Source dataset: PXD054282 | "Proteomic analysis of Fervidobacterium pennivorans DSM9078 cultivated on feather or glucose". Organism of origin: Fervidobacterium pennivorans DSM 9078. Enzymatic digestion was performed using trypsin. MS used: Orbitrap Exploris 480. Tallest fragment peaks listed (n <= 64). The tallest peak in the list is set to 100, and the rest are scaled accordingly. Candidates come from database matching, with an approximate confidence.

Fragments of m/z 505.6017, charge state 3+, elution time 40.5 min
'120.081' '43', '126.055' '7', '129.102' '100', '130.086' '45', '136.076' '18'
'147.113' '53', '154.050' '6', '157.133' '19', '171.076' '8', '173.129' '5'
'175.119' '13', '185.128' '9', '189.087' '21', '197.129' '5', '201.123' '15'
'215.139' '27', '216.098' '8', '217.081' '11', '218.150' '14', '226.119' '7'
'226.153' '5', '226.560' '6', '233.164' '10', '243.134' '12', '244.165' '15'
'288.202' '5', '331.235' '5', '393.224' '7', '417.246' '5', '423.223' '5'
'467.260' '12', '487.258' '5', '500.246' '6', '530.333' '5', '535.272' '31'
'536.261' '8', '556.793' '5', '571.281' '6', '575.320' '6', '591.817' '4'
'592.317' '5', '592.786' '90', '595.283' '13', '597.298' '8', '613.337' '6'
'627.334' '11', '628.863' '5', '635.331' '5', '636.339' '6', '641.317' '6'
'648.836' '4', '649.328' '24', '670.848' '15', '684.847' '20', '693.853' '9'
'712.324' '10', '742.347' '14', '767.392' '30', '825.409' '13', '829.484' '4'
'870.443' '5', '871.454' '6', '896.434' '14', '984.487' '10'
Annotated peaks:
  147.113 y_1
  218.150 y_2
  331.235 y_3
  467.260 y_12^3
  500.246 b_4
  571.281 b_5
  535.272 b_9^2
  592.786 b_10^2
  649.328 b_11^2
  684.847 b_12^2
  129.102 y_1-H2O
  130.086 y_1-NH3
  556.793 y_10-H2O^2
  635.331 y_11-NH3^2
  201.123 a_2
Hits:
1. DLRDAINRDDIAK, probability 99%
PTMs: none; Chemical formula: C62H107N21O23; Calculated mass: 1513.7849 Da; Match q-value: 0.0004; Observed mass: 1513.783 Da